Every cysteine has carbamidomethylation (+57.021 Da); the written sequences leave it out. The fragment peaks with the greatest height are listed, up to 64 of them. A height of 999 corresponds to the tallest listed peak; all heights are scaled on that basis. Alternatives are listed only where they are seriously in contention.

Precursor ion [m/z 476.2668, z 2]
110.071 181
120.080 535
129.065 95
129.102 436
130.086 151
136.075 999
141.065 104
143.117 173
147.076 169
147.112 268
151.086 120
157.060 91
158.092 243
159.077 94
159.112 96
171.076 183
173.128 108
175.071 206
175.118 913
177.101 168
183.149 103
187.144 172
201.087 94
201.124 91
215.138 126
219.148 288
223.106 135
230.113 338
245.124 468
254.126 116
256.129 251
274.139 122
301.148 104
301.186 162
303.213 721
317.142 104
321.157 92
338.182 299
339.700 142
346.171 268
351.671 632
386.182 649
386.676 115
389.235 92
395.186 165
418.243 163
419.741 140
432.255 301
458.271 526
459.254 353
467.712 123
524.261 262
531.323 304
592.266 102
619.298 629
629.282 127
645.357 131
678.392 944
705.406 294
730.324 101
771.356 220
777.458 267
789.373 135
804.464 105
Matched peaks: 120.080: immonium F, 147.076: a2, 157.060: b2-H2O, 158.092: y1-NH3, 175.071: b2, 175.118: y1, 256.129: b3-H2O, 274.139: b3, 303.213: y2, 339.700: y5 2+, 389.235: y6 2+, 418.243: y3, 531.323: y4, 678.392: y5, 777.458: y6
Matches:
1) SSVFLDKR (prob. 0.99)
Modified residues: none
Mass error: +0.5 ppm
Share of listed intensity explained: 31%
Backbone bonds with an ion: 6 of 7
Precursor neutral mass: 950.519 Da

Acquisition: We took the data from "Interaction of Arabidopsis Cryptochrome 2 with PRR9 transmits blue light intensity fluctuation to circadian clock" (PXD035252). organism=Arabidopsis thaliana. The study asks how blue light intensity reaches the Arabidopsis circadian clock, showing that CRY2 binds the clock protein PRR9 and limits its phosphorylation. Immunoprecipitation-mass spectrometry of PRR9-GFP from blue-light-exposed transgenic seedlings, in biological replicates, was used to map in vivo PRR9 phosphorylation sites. The sample: genotype: PRR9:PRR9-GFP transgenic; material: seedlings; treatment: blue light 40 µmol m-2 s-1; time: 5 h blue light from ZT0 (ZT5); medium: MS medium with 3% sucrose; extract: GFP-Trap immunoprecipitation of PRR9-GFP, on-bead trypsin digest. Digestion protease: trypsin. The mass spectrometer used was Orbitrap Fusion Lumos, with HCD as the fragmentation method.